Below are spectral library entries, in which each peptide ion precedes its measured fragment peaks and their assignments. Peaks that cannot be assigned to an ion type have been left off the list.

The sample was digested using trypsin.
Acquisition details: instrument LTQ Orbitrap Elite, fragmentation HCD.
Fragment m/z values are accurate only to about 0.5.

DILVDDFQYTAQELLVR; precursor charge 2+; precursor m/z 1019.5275
175.13 19 y(1)+
201.16 53 a(2)+
229.05 100 b(2)+
274.21 15 y(2)+
342.18 90 b(3)+
387.26 22 y(3)+
413.31 6 a(4)+
441.34 17 b(4)+
442.18 4 b(4)+ M+1
500.36 19 y(4)+
629.39 13 y(5)+
630.29 4 y(5)+ M+1
653.26 5 b(6)-H2O+
671.44 4 b(6)+
757.51 20 y(6)+
818.46 7 b(7)+
828.56 27 y(7)+
829.54 9 y(7)+ M+1
929.60 66 y(8)+
930.55 15 y(8)+ M+1
1074.67 6 y(9)-H2O+
1092.73 90 y(9)+
1093.74 30 y(9)+ M+1
1202.65 6 y(10)-H2O+
1203.68 15 y(10)-NH3+
1204.74 5 y(10)-NH3+ M+1
1220.81 58 y(10)+
1221.76 24 y(10)+ M+1
1367.83 38 y(11)+
1368.84 20 y(11)+ M+1
1482.84 35 y(12)+
1483.82 18 y(12)+ M+1
1579.89 6 y(13)-H2O+
1580.82 8 y(13)-NH3+
1597.86 96 y(13)+
1598.88 54 y(13)+ M+1
1696.87 28 y(14)+
1697.86 16 y(14)+ M+1
Posterior probability: 0.99

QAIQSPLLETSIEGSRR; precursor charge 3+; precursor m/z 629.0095
172.09 3 a(2)+
182.14 4 b(2)-H2O+
200.12 5 b(2)+
296.17 4 b(3)-NH3+
424.19 2 b(4)-NH3+
517.83 2 y(9)++
574.38 2 y(10)++
623.30 100 p-H2O+++
679.61 40 y(12)++
723.08 40 y(13)++
778.29 12 b(15)++ or y(14)-H2O++
787.17 36 y(14)++
843.70 29 y(15)++
879.19 6 y(16)++
Posterior probability: 0.99

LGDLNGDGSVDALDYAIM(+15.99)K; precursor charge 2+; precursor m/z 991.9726
286.14 100 b(3)+
294.16 39 y(2)+
371.25 30 a(4)+
399.32 11 b(4)+
407.16 23 y(3)+
478.24 25 y(4)+
496.31 10 b(5)-NH3+
513.36 17 b(5)+
641.38 52 y(5)+
642.42 22 y(5)+ M+1
736.11 10 y(14)++
756.41 27 y(6)+
869.41 9 y(7)+
940.54 16 y(8)+
1055.54 26 y(9)+
1154.65 17 y(10)+
1155.62 15 y(10)+ M+1
1298.77 16 y(12)+
1299.76 13 y(12)+ M+1
1413.75 13 y(13)+
1414.83 10 y(13)+ M+1
1470.80 26 y(14)+
1471.72 25 y(14)+ M+1
Posterior probability: 0.99

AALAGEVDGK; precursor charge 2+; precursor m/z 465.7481
115.13 29 a(2)+
129.11 11 y(1)-H2O+
143.04 30 b(2)+
204.16 19 y(2)+
256.13 39 b(3)+
299.24 3 a(4)+
319.12 17 y(3)+
327.26 3 b(4)+
418.25 14 y(4)+
419.36 5 y(4)+ M+1
529.27 3 y(5)-H2O+
547.33 6 y(5)+
586.23 4 y(6)-H2O+
604.34 93 y(6)+
605.36 25 y(6)+ M+1
657.41 4 y(7)-H2O+
675.39 100 y(7)+
676.36 28 y(7)+ M+1
788.45 40 y(8)+
789.39 9 y(8)+ M+1
859.52 5 y(9)+
Posterior probability: 0.99

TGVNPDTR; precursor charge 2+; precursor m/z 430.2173
131.07 11 a(2)+
159.07 28 b(2)+
175.16 6 y(1)+
230.08 5 a(3)+
240.13 5 b(3)-H2O+
244.71 15 y(4)++
258.16 18 b(3)+
276.15 100 y(2)+
355.18 6 b(4)-NH3+
372.17 7 b(4)+
391.22 7 y(3)+
471.25 4 y(4)-NH3+
488.28 71 y(4)+
489.25 15 y(4)+ M+1
585.32 10 y(5)-NH3+
602.32 78 y(5)+
603.30 20 y(5)+ M+1
701.36 12 y(6)+
702.45 5 y(6)+ M+1
758.46 14 y(7)+
759.46 5 y(7)+ M+1
Posterior probability: 0.99